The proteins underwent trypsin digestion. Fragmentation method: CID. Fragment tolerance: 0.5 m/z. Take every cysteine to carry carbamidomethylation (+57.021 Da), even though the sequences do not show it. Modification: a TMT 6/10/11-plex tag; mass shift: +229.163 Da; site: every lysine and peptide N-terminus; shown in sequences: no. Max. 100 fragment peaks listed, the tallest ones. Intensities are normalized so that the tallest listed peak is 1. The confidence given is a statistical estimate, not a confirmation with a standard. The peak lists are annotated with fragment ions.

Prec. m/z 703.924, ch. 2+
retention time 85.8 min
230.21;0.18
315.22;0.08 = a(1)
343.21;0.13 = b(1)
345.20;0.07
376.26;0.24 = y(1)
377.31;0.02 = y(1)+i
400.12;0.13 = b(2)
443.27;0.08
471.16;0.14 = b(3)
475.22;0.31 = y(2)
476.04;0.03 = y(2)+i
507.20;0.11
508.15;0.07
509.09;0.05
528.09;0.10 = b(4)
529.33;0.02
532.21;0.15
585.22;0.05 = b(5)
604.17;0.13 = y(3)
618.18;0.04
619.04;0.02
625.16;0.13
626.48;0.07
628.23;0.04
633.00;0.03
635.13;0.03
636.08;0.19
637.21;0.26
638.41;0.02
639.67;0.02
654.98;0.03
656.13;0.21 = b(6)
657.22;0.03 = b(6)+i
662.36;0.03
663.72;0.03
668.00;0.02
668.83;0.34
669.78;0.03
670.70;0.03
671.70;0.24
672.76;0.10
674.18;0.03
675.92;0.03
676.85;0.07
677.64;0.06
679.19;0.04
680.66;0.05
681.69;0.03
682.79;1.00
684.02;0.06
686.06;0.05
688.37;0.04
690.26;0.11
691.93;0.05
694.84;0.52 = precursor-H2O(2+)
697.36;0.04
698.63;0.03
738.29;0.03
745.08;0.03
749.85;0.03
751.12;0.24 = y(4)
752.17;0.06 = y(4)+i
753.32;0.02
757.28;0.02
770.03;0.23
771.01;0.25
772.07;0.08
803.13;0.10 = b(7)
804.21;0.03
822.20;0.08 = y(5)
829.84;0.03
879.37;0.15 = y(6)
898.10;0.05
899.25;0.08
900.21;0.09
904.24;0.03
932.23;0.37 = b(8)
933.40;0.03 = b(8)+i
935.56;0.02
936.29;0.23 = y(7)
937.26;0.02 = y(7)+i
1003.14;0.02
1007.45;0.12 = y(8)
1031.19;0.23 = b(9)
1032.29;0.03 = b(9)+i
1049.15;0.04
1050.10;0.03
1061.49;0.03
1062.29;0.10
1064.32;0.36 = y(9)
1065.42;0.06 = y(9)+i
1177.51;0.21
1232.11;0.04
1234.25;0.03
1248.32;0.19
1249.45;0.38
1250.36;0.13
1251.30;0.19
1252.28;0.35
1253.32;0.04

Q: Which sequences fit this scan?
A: LGAGGAFEVK
Match confidence: 99%

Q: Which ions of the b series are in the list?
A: b1, b2, b3, b4, b5, b6, b7, b8 and b9.

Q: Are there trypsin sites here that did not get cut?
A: No missed sites.

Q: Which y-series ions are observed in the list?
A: y1, y2, y3, y4, y5, y6, y7, y8 and y9.

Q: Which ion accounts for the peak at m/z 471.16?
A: m/z 471.16 is labelled b(3), which refers to the first 3 residues (LGA), charge 1+.